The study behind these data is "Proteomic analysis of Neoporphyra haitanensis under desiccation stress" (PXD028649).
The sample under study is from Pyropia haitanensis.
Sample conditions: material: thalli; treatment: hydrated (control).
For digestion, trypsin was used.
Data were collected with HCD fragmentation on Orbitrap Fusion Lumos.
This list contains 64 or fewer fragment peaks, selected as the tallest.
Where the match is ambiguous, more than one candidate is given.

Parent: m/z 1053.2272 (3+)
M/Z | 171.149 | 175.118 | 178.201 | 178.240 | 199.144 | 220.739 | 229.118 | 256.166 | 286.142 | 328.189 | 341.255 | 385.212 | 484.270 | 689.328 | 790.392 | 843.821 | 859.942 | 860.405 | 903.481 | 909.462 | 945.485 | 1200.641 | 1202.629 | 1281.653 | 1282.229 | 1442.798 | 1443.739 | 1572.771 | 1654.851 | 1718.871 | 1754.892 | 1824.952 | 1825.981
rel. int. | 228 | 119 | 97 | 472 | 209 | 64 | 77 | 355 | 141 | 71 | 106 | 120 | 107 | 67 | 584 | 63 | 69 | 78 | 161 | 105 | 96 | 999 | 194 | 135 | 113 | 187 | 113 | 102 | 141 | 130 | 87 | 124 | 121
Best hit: VVGIDLGTTNSVIAVM(ox)EGGKPTVIPNAEGFR - probable
Chemical formula: C138H229N37O45S
Intensity explained: 68%
Bonds covered: 10 of 30
Precursor neutral mass: 3156.660 Da
Order not fixed by the main ion series: I4-D5, L6-A14, M16-E17, G18-K20, P21-V23, P25-F30
Fragment assignments: 175.118 y(1)+ +R, 790.392 y(7)+, 903.481 y(8)+ +I, 1200.641 y(11)+ +PTV, 1442.798 y(14)+ +GGK, 1718.871 y(16)+ +M(ox)E, 859.942 y(16)++, 909.462 y(17)++ +V, 199.144 b(2)+ +VV, 256.166 b(3)+ +G, 484.270 b(5)+ +ID, 1654.851 y(16)-CH4SO+, 1754.892 b(18)-H2O+, 1281.653 b(26)-NH3++, 171.149 a(2)+, 229.118 int. ID, 286.142 int. GID, 385.212 int. VGID